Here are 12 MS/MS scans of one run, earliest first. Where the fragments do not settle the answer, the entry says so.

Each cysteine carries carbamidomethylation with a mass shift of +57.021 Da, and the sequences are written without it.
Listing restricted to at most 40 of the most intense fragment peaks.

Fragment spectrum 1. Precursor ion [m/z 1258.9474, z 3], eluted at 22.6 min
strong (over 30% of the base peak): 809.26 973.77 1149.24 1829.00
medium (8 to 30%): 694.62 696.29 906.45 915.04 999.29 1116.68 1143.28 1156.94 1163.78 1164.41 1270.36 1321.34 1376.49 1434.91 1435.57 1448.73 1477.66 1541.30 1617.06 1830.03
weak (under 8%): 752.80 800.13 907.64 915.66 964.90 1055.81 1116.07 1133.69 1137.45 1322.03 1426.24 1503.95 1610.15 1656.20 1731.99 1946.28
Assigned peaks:
694.62,y6
809.26,y7 +D
906.45,y8 +P
1133.69,y10 +QV
1448.73,y13 +LSD
1731.99,y16 +PAD
1829.00,y17 +P
915.04,y17²⁺
1477.66,y27²⁺
1610.15,y29²⁺ +HK
1149.24,y31³⁺ +PE
1946.28,b17
973.77,b17²⁺
1163.78,b21²⁺
1434.91,b26²⁺
1656.20,b30²⁺
1376.49,b25-H2O²⁺ or y25-NH3²⁺
907.64,y8 iso1
1830.03,y17 iso1
Leading candidate: TLDPEHKGQQGVQREEIPPADLSDQVPDTESETK as its M+1 isotope
Confidence: 85%
Formula: C158H253N45O62; Observed mass: 3773.820 Da (M+1 peak)

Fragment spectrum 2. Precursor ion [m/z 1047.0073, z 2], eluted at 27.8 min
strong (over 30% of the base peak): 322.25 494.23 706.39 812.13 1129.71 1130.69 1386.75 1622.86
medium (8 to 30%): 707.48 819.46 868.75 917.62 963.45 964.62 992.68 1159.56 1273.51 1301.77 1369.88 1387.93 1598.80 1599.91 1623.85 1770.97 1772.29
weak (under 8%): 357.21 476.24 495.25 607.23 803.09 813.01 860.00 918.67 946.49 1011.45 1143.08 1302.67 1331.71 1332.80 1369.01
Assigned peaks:
322.25,y2 +FR
494.23,y4 +GD
706.39,y6 +PD
819.46,y7 +I
1129.71,y10 +PNV
1331.71,y12 +SD
1622.86,y15 +PGH
812.13,y15²⁺
868.75,y16²⁺ +I
357.21,b3 +NLE
963.45,b9
1273.51,b12 +PNV
1386.75,b13 +I
1598.80,b15 +PD
1770.97,b17 +GD
476.24,y4-H2O
803.09,y15-H2O²⁺
607.23,b6-NH3
946.49,b9-NH3
1369.88,b13-NH3
495.25,y4 iso1
707.48,y6 iso1
964.62,b9 iso1
1130.69,y10 iso1
1332.80,y12 iso1
1387.93,b13 iso1
1599.91,b15 iso1
1623.85,y15 iso1
Leading candidate: NLEIPGHSDPNVIPDGDFR as its M+1 isotope
Confidence: 90%
Formula: C91H138N26O31; Observed mass: 2092.000 Da (M+1 peak)

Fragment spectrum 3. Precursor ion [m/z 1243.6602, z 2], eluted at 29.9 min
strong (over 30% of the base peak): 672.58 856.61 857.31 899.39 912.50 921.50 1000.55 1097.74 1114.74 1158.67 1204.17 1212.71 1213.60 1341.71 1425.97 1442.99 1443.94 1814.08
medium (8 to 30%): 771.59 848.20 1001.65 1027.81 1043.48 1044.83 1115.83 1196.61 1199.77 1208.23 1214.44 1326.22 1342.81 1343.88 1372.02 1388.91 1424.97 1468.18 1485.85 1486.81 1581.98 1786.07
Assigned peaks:
672.58,y5
771.59,y6 +V
899.39,y7 +Q
1000.55,y8 +T
1114.74,y9 +N
1213.60,y10 +V
1341.71,y11 +Q
1442.99,y12 +T
856.61,y14²⁺ +LR
921.50,y15²⁺ +E
1043.48,b9
1485.85,b13
1814.08,b16 +TQV
1196.61,y10-NH3
1581.98,y13-NH3
1786.07,a16
1001.65,y8 iso1
1115.83,y9 iso1
1214.44,y10 iso1
1342.81,y11 iso1
1486.81,b13 iso1
Leading candidate: LGPFTEELRTQVNTQVQQLQR as its M+1 isotope
Confidence: 95%
Formula: C107H177N33O35; Observed mass: 2485.306 Da (M+1 peak)

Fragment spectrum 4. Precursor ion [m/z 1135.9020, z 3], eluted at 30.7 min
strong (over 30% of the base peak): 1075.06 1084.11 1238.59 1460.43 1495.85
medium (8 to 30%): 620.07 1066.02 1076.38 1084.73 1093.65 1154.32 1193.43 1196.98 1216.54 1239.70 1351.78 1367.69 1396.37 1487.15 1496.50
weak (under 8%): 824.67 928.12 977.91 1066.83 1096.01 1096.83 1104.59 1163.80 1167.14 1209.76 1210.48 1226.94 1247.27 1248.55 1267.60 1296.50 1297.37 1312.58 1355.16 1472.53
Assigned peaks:
1238.59,y12
620.07,y12²⁺
1351.78,y13 +L
1355.16,y26²⁺
1472.53,y28²⁺ +FS
1367.69,b12
928.12,b17²⁺
1084.11,b20²⁺ +QAL
1396.37,b26²⁺
1460.43,b27²⁺ +Q
1495.85,b28²⁺ +A
1075.06,b20-H2O²⁺
1487.15,b28-H2O²⁺ or b28-NH3²⁺
1239.70,y12 iso1
Leading candidate: VNTFFSTLKEEASQGQSQALPAQEKAQAPLEG as its M+1 isotope
Confidence: 85%
Formula: C148H234N40O52; Observed mass: 3404.684 Da (M+1 peak)

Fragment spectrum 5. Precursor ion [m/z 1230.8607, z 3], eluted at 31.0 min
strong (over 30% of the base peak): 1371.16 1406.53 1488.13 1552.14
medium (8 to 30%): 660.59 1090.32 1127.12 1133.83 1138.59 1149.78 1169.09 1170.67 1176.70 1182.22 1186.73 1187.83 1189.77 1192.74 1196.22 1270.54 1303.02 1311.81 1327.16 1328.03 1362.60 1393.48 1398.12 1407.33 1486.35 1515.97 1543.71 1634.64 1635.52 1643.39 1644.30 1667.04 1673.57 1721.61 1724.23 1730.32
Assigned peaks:
660.59,y6
1667.04,y28²⁺
1724.23,y29²⁺ +N
1398.12,b23²⁺
1515.97,b25²⁺ +HV
1673.57,b28²⁺ +SNL
1730.32,b29²⁺ +N
1127.12,b19-H2O²⁺
Leading candidate: QDNDQYASNCAVLYQGAWWYNSCHVSNLNGR
Confidence: 60%
Observed mass: 3689.560 Da

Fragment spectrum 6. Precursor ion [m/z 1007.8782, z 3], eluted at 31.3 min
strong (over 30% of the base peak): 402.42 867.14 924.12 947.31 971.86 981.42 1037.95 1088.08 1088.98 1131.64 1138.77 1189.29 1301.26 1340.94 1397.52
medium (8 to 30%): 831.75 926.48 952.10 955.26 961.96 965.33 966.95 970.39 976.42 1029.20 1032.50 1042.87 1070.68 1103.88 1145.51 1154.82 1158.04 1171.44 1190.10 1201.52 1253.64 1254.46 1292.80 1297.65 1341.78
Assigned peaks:
402.42,y4
1070.68,y10
1158.04,y11 +S
831.75,y15²⁺
867.14,y16²⁺ +A
924.12,y17²⁺ +N
981.42,y18²⁺ +N
1037.95,y19²⁺ +L
1088.08,y20²⁺ +T
1138.77,y21²⁺ +T
1189.29,y22²⁺ +T
1297.65,y24²⁺ +SE
1340.94,y25²⁺ +S
1397.52,y26²⁺ +L
965.33,y27³⁺ +V
976.42,b18²⁺
1253.64,b23²⁺ or y23²⁺
Leading candidate: QVLSSETTTLNNANNYLSTVNIKIPASK as its M+1 isotope
Confidence: 65%
Lower-ranked matches: QVLSSETTTLN[+0.9840]NANNYLSTVNIKIPASK, probability 15%; QVLSSETTTLNN[+0.9840]ANNYLSTVNIKIPASK, probability 5%
Either deamidation, or the instrument picked a heavier isotope.
Observed mass: 3020.613 Da (M+1 peak)

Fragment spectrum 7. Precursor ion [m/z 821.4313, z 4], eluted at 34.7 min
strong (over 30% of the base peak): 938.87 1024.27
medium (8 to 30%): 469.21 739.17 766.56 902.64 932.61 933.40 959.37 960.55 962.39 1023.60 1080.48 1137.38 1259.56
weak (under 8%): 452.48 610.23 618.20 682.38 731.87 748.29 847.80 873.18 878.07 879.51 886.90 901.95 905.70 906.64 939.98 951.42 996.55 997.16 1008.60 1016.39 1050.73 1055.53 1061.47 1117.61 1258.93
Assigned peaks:
682.38,y11²⁺
739.17,y12²⁺ +L
901.95,y14²⁺ +YY
959.37,y15²⁺ +N
1023.60,y16²⁺ +E
1080.48,y17²⁺ +L
1137.38,y18²⁺ +N
1258.93,y20²⁺ +NE
938.87,y23³⁺ +PTV
469.21,b4
766.56,b7 +PTV
1117.61,y9-H2O
932.61,y23-H2O³⁺
Leading candidate: LKNIPTVNENLENYYLEVNELEKFEVK as its M+1 isotope
Confidence: 55%
Lower-ranked matches: LKNIPTVNENLEN[+0.9840]YYLEVNELEKFEVK, probability 25%; LKNIPTVNEN[+0.9840]LENYYLEVNELEKFEVK, probability 5%
Either deamidation, or the instrument picked a heavier isotope.
Observed mass: 3281.696 Da (M+1 peak)

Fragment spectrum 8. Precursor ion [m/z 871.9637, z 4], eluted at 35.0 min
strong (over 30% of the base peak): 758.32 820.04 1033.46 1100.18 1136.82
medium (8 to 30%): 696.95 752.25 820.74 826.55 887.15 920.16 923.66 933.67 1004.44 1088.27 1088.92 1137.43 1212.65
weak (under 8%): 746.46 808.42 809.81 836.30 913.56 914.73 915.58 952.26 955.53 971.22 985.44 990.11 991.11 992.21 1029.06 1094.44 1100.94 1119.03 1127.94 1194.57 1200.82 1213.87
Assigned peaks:
696.95,y12²⁺
746.46,y13²⁺ +V
820.04,y14²⁺ +F
933.67,y16²⁺ +NI
990.11,y17²⁺ +L
1088.27,y19²⁺ +PV
1136.82,y20²⁺ +P
758.32,y20³⁺
1200.82,y21²⁺ +Q
887.15,y23³⁺ +EE
920.16,y24³⁺ +V
1004.44,y27³⁺ +GPV
1033.46,y28³⁺ +S
1100.18,y30³⁺ +SI
826.55,b9
955.53,b10 +E
1212.65,b12 +EQ
923.66,b18²⁺
808.42,b9-H2O
Leading candidate: SVSISGPVVEEQPPVLNIFVPTRESFSSTPQR as its M+1 isotope
Confidence: 98%
Formula: C155H247N41O50; Observed mass: 3483.826 Da (M+1 peak)

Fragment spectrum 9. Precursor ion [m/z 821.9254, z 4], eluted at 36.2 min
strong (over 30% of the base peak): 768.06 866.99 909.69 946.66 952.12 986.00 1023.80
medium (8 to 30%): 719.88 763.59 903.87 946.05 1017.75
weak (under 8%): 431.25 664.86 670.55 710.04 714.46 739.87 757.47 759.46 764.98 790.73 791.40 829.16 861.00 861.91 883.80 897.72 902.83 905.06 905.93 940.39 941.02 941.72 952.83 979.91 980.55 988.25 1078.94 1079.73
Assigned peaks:
941.02,y16²⁺
952.12,y24³⁺
986.00,y25³⁺ +T
431.25,b4
946.05,y24-H2O³⁺
Leading candidate: SELTQQLNTLFQDKLGEVNTYTEDLQKK as its M+1 isotope
Confidence: 65%
Lower-ranked matches: SELTQQLNTLFQDKLGEVN[+0.9840]TYTEDLQKK, probability 15%
Either deamidation, or the instrument picked a heavier isotope.
Observed mass: 3283.672 Da (M+1 peak)

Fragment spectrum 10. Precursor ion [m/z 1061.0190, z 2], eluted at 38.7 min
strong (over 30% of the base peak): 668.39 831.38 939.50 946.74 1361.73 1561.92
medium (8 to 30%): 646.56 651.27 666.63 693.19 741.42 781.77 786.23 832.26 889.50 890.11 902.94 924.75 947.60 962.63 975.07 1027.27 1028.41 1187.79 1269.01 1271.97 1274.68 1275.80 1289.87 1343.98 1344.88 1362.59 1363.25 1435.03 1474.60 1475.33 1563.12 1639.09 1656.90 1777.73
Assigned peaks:
668.39,y5
831.38,y6 +Y
946.74,y7 +D
1187.79,y9 +LK
1274.68,y10 +S
1361.73,y11 +S
1474.60,y12 +I
1561.92,y13 +S
781.77,y13²⁺
1777.73,y15 +TD
889.50,y15²⁺
646.56,b6
1289.87,b12
651.27,y5-NH3
741.42,b7-H2O
832.26,y6 iso1
947.60,y7 iso1
1275.80,y10 iso1
1362.59,y11 iso1
Leading candidate: GWVTDSISSLKDYWSTFK as its M+1 isotope
Confidence: 99%
Formula: C99H142N22O30; Observed mass: 2120.023 Da (M+1 peak)

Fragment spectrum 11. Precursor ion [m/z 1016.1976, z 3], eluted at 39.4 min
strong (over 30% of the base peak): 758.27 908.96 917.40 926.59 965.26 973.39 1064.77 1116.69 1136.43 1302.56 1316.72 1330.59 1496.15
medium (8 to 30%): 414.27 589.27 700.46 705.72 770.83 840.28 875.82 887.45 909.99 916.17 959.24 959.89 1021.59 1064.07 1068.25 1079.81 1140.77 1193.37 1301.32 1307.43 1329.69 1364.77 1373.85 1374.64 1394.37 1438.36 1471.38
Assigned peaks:
414.27,y4
840.28,y16²⁺
908.96,y17²⁺ +H
965.26,y18²⁺ +L
1079.81,y20²⁺ +EV
1136.43,y21²⁺ +L
1330.59,y25²⁺
887.45,y25³⁺
1373.85,y26²⁺ +S
916.17,y26³⁺
1438.36,y27²⁺ +E
959.24,y27³⁺
1116.69,b11
1316.72,b25²⁺
926.59,b18-H2O²⁺
Leading candidate: GIESGSEDLEVLHN[+0.9840]GLAFISTGLKYPGIK as its M+1 isotope
Confidence: 90%
Formula: C137H217N33O45; Observed mass: 3045.571 Da (M+1 peak)

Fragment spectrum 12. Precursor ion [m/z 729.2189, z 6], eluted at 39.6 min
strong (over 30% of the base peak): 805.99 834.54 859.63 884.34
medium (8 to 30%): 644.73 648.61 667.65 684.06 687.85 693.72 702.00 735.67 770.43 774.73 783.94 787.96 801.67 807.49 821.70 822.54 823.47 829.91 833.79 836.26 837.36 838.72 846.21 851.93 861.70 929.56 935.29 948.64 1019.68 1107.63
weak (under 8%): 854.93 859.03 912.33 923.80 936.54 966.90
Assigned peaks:
648.61,y6
834.54,y8 +VS
948.64,y9 +N
1019.68,y10 +A
1107.63,y21²⁺
936.54,b8
859.63,b23³⁺
912.33,b25³⁺ +AS
Leading candidate: LLSHCLLVTLAAHHPDDFN[+0.9840]PSVHASLDKFLANVSTVLTSK as its M+1 isotope
Confidence: 45%
Lower-ranked matches: LLSHCLLVTLAAHHPDDFNPSVHASLDKFLANVSTVLTSK as its M+2 isotope, probability 40%; LLSHCLLVTLAAHHPDDFNPSVHASLDKFLAN[+0.9840]VSTVLTSK as its M+1 isotope, probability 5%
Either deamidation, or the instrument picked a heavier isotope.
Observed mass: 4369.270 Da (M+1 peak)

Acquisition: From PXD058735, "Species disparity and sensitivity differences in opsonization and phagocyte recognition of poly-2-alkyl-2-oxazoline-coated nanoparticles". The digest was prepared with trypsin. MS/MS on LTQ Orbitrap, fragmentation by CID. Fragment m/z values are accurate only to about 0.5.